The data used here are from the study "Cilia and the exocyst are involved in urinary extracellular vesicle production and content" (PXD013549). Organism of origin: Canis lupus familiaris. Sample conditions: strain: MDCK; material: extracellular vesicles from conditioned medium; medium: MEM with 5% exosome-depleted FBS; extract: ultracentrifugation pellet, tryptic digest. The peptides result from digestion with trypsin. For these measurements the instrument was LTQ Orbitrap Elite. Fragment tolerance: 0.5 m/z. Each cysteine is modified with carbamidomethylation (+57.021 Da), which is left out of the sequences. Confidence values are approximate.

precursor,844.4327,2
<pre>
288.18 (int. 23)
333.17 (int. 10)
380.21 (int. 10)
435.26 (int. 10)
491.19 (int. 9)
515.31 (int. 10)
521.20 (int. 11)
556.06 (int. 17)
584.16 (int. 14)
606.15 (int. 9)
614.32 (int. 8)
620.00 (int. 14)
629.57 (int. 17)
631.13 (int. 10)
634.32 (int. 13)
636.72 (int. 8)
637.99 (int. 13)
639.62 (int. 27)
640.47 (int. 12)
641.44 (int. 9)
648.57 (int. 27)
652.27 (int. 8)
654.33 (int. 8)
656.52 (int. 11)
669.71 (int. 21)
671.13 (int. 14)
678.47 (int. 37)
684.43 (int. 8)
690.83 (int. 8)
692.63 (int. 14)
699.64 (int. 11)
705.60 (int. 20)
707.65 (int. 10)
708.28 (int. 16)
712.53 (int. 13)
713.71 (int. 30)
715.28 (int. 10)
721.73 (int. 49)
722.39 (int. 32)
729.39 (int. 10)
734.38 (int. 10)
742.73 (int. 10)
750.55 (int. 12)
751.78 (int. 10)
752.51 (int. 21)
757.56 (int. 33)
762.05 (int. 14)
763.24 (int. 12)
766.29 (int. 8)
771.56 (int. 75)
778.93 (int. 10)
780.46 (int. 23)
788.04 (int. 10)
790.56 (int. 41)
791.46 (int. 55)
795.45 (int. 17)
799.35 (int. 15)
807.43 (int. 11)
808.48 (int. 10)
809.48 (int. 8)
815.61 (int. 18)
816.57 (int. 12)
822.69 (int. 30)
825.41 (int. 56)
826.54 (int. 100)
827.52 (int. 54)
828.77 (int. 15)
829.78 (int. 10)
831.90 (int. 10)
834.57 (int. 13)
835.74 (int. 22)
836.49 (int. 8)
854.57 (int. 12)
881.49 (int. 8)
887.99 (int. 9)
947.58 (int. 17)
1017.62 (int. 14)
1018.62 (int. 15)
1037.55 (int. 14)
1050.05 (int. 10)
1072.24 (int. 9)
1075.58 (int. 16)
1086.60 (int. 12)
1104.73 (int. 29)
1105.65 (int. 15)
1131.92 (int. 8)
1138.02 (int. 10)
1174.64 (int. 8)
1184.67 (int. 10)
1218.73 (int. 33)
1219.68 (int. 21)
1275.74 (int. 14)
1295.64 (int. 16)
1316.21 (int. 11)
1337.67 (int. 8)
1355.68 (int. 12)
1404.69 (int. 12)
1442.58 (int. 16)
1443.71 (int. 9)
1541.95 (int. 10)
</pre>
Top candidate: NAFHNSPLREEFVK - 0.99
PTMs: none
Elemental formula: C76H114N22O22
Calculated mass: 1686.8478 Da
Precursor error: +1.8 ppm
Intensity explained: 26%
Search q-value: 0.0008
Neutral mass: 1686.851 Da
Stretches of unproven order: N1-F3, P7-L8
Matched peaks:
m/z 333.17: b3
m/z 584.16: b5
m/z 634.32: y5-NH3
m/z 654.33: b6-NH3
m/z 671.13: b6
m/z 678.47: y11²⁺
m/z 721.73: b12²⁺
m/z 771.56: b13²⁺
m/z 807.43: y6
m/z 835.74: precursor-H2O²⁺
m/z 881.49: b8
m/z 1017.62: y8
m/z 1037.55: b9
m/z 1086.60: y9-H2O
m/z 1104.73: y9
m/z 1105.65: y9 iso1
m/z 1218.73: y10
m/z 1219.68: y10 iso1
m/z 1295.64: b11
m/z 1337.67: y11-H2O
m/z 1355.68: y11
m/z 1442.58: b12
m/z 1443.71: b12 iso1